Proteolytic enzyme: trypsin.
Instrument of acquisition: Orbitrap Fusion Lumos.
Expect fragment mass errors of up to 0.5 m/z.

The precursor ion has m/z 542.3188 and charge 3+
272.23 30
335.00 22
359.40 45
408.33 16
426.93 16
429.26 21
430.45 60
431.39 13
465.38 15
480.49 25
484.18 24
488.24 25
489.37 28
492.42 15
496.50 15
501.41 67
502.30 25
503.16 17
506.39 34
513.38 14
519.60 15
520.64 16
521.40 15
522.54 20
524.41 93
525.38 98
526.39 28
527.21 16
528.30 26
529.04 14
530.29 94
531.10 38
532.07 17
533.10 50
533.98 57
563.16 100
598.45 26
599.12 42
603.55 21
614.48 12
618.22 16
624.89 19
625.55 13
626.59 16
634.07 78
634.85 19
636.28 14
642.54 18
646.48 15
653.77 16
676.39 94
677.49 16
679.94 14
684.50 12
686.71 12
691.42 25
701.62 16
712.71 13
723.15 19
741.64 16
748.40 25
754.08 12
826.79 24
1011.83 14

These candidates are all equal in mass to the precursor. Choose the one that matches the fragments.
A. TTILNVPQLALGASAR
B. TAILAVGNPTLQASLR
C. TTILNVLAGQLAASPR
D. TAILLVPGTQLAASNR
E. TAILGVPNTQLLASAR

C = TTILNVLAGQLAASPR. The b and y ion matches total 4 for A, 2 for B, 11 for C, 1 for D and 1 for E.

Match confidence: 0.99
Annotated peaks: y(3) = 359.40, y(4) = 430.45, y(5) = 501.41, y(6) = 614.48, y(10)^2 = 492.42, y(12)^2 = 599.12, b(6) = 642.54, b(10) = 1011.83, b(10)^2 = 506.39, b(11)^2 = 563.16, b(13)^2 = 634.07, y(2) or b(5)^2 = 272.23, y(4) isotope = 431.39, y(5) isotope = 502.30